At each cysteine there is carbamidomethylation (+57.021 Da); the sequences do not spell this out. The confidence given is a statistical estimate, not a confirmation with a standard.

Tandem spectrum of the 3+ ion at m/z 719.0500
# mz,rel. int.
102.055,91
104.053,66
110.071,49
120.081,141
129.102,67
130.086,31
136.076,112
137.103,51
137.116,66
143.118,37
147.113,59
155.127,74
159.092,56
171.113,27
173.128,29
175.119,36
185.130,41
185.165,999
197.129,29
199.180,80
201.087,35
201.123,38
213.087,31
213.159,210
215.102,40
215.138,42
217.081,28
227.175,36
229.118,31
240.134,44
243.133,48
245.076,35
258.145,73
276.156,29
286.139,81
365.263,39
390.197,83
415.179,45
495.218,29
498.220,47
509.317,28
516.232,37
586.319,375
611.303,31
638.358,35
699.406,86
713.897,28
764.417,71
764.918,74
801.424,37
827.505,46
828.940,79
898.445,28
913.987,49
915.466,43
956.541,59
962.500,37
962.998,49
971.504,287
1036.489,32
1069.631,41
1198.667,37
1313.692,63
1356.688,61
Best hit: VIDGLETLDELEKLPVNEK picked at isotope +1, probable, 90%
Modified residues: none | Theoretical neutral mass: 2153.1467 Da | Bond coverage: 15 of 18 | Protein match: Peptidyl-prolyl cis-trans isomerase-like 3 (PPIL3, Q9H2H8)
Identified fragments: 147.113 -> y1 +K, 276.156 -> y2 +E, 390.197 -> y3 +N, 586.319 -> y5 +PV, 699.406 -> y6 +L, 827.505 -> y7 +K, 956.541 -> y8 +E, 1069.631 -> y9 +L, 1198.667 -> y10 +E, 1313.692 -> y11 +D, 713.897 -> y12^2 +L, 764.417 -> y13^2 +T, 828.940 -> y14^2 +E, 913.987 -> y16^2 +GL, 971.504 -> y17^2 +D, 213.159 -> b2 +VI, 129.102 -> y1-H2O, 130.086 -> y1-NH3, 258.145 -> y2-H2O, 962.500 -> y17-H2O^2, 962.998 -> y17-NH3^2, 185.165 -> a2, 143.118 -> GL-CO internal, 171.113 -> GL internal, 197.129 -> PV internal, 201.123 -> ID-CO internal, 215.138 -> TL internal, 217.081 -> DE-CO internal, 229.118 -> ID internal, 243.133 -> LE internal, 245.076 -> DE internal, 286.139 -> IDG internal, 415.179 -> DGLE internal, 102.055 -> imm(E), 764.918 -> y13^2+i

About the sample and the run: Sampled organism(s): Homo sapiens. Digestion was done with trypsin. The method of fragmentation was HCD.